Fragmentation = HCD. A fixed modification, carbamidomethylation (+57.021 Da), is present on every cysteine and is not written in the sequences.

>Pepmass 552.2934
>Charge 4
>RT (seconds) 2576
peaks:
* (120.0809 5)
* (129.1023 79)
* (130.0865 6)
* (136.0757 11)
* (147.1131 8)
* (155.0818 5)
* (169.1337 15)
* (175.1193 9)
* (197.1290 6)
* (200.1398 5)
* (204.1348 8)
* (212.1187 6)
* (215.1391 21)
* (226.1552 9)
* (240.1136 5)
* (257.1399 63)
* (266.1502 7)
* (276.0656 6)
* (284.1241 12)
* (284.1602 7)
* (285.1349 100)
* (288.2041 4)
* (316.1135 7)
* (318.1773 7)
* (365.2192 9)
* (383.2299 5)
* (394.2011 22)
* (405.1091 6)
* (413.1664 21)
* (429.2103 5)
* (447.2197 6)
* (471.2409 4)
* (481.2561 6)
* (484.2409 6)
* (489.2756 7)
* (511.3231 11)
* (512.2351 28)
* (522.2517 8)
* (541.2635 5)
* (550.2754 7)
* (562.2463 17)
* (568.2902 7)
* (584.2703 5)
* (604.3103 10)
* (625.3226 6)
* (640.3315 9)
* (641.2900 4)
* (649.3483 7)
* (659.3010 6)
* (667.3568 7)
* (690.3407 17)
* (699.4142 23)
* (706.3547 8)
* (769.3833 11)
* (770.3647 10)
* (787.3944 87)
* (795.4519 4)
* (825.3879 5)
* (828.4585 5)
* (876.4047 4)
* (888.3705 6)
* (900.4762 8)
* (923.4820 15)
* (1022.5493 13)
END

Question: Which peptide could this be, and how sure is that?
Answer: {"HFPVSVKPGEEVIPKDENGK": "confident, 99%"}

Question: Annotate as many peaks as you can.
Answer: b2 at 285.1349, y7 at 787.3944, y1-H2O at 129.1023, a2 at 257.1399, int(PGEEV) at 512.2351, y7++ at 394.2011, int(PGEE) at 413.1664, y5 at 562.2463, y6 at 690.3407, int(PV-CO) at 169.1337, int(PGE) at 284.1241, y7-H2O at 769.3833, int(PVSVK) at 511.3231, y7-NH3 at 770.3647, b11++ at 604.3103, int(KP) at 226.1552, y2 at 204.1348, y1 at 147.1131, y8 at 900.4762, y13++ at 706.3547, int(PVS) at 284.1602, y3 at 318.1773, int(GEE) at 316.1135, b5-H2O at 550.2754, b6 at 667.3568, b6-H2O at 649.3483, int(PVS-H2O) at 266.1502, b5 at 568.2902, y4 at 447.2197, int(PV) at 197.1290, b4 at 481.2561, y1-NH3 at 130.0865, int(PGEEVI) at 625.3226, immonium F at 120.0809, int(PG) at 155.0818, y4-H2O at 429.2103, int(PVSV) at 383.2299, int(PKDEN) at 584.2703, b7 at 795.4519, y13+++ at 471.2409, int(PKDENG) at 641.2900